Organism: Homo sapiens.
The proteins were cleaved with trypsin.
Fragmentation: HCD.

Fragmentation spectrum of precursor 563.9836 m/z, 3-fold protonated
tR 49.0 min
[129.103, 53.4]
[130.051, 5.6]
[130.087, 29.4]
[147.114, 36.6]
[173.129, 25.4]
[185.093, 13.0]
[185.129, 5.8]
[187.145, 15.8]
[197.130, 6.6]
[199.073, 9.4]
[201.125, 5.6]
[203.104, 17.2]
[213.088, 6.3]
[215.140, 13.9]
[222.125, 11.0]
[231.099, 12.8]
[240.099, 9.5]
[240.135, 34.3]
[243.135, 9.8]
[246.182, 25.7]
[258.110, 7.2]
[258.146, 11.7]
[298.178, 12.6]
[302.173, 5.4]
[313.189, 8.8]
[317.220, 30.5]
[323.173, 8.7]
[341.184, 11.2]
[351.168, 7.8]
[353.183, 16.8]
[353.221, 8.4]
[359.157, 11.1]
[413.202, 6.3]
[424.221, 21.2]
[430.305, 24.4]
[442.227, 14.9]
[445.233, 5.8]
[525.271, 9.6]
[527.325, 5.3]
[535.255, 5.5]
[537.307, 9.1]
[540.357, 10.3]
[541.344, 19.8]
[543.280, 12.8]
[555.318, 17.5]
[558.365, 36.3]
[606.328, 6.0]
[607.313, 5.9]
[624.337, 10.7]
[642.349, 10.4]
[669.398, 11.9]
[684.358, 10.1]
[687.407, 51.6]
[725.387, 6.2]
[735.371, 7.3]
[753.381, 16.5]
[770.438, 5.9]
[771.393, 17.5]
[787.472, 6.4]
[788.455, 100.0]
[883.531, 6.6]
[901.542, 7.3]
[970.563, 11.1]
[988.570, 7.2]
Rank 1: EKTTLESLTQ[Deamidated]QLAVK
Estimated probability: 0.99
Mods: deamidation on Q10
Precursor mass error: +5.5 ppm
Bond coverage: 10 of 14
Protein's organism: Homo sapiens
Stretches of unproven order: E1-K2, T3-E6
Matched peaks: 129.103 = y1-H2O, 130.087 = y1-NH3, 147.114 = y1, 173.129 = int SL-CO, 185.093 = int TT-H2O, 185.129 = int LA, 187.145 = int TL-CO, 197.130 = int TL-H2O, 201.125 = int SL, 203.104 = int TT, 213.088 = int TQ[Deamidated]-H2O, 215.140 = int TL, 231.099 = int TQ[Deamidated], 240.135 = b2-H2O, 243.135 = int LE, 246.182 = y2, 258.110 = int Q[Deamidated]Q, 258.146 = b2, 302.173 = int SLT, 313.189 = int QLA, 317.220 = y3, 341.184 = b3-H2O, 359.157 = int TQ[Deamidated]Q, 430.305 = y4, 445.233 = int TTLE, 555.318 = b5-H2O, 558.365 = y5, 684.358 = b6-H2O, 687.407 = y6, 770.438 = y7-H2O, 771.393 = b7-H2O, 788.455 = y7, 883.531 = y8-H2O, 901.542 = y8, 970.563 = y9-H2O, 988.570 = y9